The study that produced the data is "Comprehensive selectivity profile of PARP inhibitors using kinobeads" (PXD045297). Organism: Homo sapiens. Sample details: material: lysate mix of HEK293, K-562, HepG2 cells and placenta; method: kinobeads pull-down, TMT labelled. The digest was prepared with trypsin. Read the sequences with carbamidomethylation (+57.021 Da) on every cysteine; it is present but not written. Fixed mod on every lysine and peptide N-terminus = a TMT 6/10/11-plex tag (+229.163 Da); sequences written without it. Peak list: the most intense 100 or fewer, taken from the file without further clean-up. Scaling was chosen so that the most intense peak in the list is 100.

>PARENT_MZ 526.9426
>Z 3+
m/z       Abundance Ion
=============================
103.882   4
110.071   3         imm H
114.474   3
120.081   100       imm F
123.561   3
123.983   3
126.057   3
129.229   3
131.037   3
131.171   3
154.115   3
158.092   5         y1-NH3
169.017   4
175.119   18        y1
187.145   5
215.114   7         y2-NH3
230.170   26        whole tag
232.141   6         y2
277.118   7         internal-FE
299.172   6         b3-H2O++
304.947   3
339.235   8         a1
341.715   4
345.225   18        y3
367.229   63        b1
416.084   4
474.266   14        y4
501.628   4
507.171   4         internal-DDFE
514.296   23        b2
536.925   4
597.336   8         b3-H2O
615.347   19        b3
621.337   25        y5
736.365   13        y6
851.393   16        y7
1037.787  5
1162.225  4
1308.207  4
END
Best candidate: HFTIDDFEIGR
Reliability: firm, 99%
Precursor mass error: +1.2 ppm | Cleavages seen: 10 of 10 | Species: Homo sapiens | Precursor neutral mass: 1577.806 Da | Order taken from the database: none